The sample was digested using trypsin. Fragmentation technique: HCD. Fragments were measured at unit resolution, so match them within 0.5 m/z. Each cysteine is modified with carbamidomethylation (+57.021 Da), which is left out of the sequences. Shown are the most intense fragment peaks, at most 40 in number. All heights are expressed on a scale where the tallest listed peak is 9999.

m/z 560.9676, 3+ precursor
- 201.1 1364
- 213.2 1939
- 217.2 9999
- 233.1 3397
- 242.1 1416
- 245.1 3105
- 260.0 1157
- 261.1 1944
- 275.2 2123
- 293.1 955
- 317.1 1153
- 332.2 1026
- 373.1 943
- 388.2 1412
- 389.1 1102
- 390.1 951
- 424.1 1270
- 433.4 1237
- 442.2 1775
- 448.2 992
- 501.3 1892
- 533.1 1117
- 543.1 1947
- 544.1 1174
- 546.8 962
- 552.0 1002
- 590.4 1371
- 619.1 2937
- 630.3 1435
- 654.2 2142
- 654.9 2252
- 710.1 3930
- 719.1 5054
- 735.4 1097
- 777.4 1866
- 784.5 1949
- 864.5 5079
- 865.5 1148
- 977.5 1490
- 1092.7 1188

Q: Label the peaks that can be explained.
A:
275.2: y2 +KK
388.2: y3 +L
501.3: y4 +L
630.3: y5 +E
777.4: y6 +F
864.5: y7 +S
977.5: y8 +L
1092.7: y9 +D
546.8: y9^2+
590.4: y10^2+ +S
619.1: y11^2+ +G
654.2: y12^2+ +A
719.1: y13^2+ +E
784.5: y14^2+ +M
245.1: b2 +LM
217.2: a2
865.5: y7 iso1

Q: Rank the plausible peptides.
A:
#1 LMEAGSDLSFELLKK [confident]

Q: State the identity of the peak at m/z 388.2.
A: What appears at m/z 388.2 is y3, namely the last 3 residues (LKK), charge 1+.

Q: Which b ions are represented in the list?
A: b2.